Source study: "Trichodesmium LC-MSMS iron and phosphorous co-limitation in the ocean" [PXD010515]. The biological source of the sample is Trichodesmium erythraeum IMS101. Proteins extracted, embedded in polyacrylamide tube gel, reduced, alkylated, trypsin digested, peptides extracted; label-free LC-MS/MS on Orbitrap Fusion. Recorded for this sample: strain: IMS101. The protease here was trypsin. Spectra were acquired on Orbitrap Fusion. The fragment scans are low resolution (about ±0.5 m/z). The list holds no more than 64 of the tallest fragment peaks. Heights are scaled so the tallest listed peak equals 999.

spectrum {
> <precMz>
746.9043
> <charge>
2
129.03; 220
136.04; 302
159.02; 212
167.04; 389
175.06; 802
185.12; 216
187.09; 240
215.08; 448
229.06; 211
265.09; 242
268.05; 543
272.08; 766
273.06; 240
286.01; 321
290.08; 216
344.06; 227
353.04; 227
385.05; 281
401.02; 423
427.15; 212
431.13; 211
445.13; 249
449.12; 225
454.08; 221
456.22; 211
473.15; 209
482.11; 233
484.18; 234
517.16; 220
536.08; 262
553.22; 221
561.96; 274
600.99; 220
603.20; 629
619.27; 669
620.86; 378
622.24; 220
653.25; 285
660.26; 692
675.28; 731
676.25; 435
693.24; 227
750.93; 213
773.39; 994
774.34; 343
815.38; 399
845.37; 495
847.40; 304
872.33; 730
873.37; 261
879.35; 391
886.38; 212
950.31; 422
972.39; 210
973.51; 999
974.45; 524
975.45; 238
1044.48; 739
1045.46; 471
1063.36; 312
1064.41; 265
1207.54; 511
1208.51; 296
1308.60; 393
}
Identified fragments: 175.06 -> y1 +R; 290.08 -> y2 +D; 603.20 -> y5 +TIV; 660.26 -> y6 +G; 773.39 -> y7 +I; 872.33 -> y8 +V; 973.51 -> y9 +T; 1044.48 -> y10 +A; 1207.54 -> y11 +Y; 1308.60 -> y12 +T; 185.12 -> b2 +PS; 286.01 -> b3 +T; 449.12 -> b4 +Y; 484.18 -> y4-H2O; 167.04 -> b2-H2O; 268.05 -> b3-H2O; 431.13 -> b4-H2O; 136.04 -> imm. Y; 774.34 -> y7 13C; 873.37 -> y8 13C; 974.45 -> y9 13C; 1045.46 -> y10 13C; 1208.51 -> y11 13C
Proposed peptide: PSTYATVIGTIVDR, very high
Mass error: +0.5 ppm
Share of listed intensity explained: 47%
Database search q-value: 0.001
Taxon: Trichodesmium erythraeum